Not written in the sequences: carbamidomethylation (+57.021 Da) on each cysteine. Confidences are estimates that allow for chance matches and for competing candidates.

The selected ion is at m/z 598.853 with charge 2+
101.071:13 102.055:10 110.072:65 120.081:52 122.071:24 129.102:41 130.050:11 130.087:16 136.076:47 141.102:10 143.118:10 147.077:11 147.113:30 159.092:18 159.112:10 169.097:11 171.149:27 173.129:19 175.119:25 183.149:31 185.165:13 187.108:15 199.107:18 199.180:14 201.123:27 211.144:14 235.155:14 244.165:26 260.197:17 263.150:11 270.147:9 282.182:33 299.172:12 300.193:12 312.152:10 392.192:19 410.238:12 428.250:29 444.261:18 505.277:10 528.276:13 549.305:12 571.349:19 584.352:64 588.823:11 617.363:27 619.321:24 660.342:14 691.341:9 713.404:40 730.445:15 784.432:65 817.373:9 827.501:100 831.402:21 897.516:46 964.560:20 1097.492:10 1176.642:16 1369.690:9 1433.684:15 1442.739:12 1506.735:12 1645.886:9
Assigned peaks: 101.07 imm Q, 102.06 imm E, 173.13 a2, 175.12 y1, 201.12 b2, 282.18 b3-18, 300.19 b3, 410.24 int. PQAL, 584.35 y5, 784.43 y7, 897.52 y8
ID: LSVLAEPQALR
ID confidence: very high
Other possibilities: none
Molecular formula: C53H93N15O16
Share of listed intensity explained: 23%
Cleavages seen: 5 of 10
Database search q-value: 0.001
Residues whose order the peaks leave open: L1-S2, A5-E6, P7-L10

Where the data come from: Proteins were digested with trypsin. Where isotope peaks gave a fragment's charge, it was converted to its singly charged m/z.